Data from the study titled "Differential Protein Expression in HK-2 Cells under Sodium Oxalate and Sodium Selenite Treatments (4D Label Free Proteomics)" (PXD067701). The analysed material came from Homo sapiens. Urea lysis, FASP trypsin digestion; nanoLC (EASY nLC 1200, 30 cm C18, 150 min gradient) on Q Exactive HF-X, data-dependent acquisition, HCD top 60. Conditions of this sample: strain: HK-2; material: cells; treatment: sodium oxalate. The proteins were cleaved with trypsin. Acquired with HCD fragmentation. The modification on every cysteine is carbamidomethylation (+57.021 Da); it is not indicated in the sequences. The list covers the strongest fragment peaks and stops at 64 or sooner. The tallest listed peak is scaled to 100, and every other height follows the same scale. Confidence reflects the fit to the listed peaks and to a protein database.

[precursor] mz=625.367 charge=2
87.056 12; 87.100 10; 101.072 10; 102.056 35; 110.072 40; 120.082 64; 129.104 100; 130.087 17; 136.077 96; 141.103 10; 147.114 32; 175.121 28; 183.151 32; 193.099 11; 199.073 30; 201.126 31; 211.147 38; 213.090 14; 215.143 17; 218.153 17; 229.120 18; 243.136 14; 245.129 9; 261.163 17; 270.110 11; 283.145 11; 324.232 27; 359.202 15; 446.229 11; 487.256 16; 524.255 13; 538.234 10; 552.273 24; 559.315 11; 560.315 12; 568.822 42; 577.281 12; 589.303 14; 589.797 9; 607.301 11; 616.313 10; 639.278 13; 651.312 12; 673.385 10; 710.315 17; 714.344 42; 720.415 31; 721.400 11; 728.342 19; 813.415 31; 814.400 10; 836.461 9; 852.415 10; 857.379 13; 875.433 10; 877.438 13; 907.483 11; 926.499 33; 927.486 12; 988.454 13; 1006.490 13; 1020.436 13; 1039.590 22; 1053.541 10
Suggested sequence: LPILVHCLER - 0.99
Elemental formula: C56H96N16O14S
Monoisotopic mass: 1248.7013 Da
Backbone bonds with an ion: 7 of 9
Source protein: Importin subunit alpha-3 (KPNA4, O00629)
Peptide ends: one end was not made by the enzyme
Order not shown by the fragments: C7-E9
Fragment ions:
imm E	102.056
imm H	110.072
y1	175.121
a2	183.151
b2	211.147
b3	324.232
y9-NH3^2+	560.315
y9^2+	568.822
y4	577.281
y5	714.344
y6	813.415
y7	926.499
y8	1039.590